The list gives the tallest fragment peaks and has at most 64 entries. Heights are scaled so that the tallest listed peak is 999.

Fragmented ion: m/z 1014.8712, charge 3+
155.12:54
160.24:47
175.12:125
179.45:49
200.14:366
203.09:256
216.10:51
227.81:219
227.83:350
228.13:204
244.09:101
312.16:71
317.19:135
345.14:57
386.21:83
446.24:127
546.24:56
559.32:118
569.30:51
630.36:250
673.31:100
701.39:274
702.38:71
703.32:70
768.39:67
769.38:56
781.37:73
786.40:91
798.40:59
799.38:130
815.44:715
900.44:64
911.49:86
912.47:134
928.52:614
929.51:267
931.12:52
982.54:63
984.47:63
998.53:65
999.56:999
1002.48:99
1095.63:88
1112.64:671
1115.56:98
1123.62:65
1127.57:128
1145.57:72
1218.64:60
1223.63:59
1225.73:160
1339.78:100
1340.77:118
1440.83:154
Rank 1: NIGTSTELISEITDQTNLLALNAAIEAAR
Confidence in the match: confident
Molecular formula: C129H220N36O48
Monoisotopic mass: 3041.5881 Da
Mass error: +1.2 ppm
Matched intensity: 70%
Precursor neutral mass: 3041.592 Da
Residues the ladder does not order: N1-I2, G3-T4, S5-E7, L8-E11, I12-Q15
Assignments: 175.12: y1; 200.14: a2; 216.10: int(TN); 228.13: b2; 244.09: int(DQ); 317.19: y3; 345.14: int(TDQ); 386.21: b4; 446.24: y4; 559.32: y5; 630.36: y6; 701.39: y7; 703.32: b7; 798.40: b8-18; 799.38: b8-17; 815.44: y8; 911.49: b9-18; 912.47: b9-17; 928.52: y9; 982.54: y10-17; 999.56: y10; 1112.64: y11; 1127.57: b11-18; 1145.57: b11; 1225.73: y12; 1339.78: y13; 1340.77: y13 M+1; 1440.83: y14

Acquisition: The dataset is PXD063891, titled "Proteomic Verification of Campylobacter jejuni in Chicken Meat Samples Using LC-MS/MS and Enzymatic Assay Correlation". Taxon: Campylobacter jejuni. Sample conditions: material: bacterial colonies isolated from retail chicken meat; medium: selective agar, microaerobic, 37 °C; extract: whole-cell lysate, in-gel trypsin digest. The peptides come from proteins digested with trypsin. Acquisition instrument: Orbitrap Exploris 240.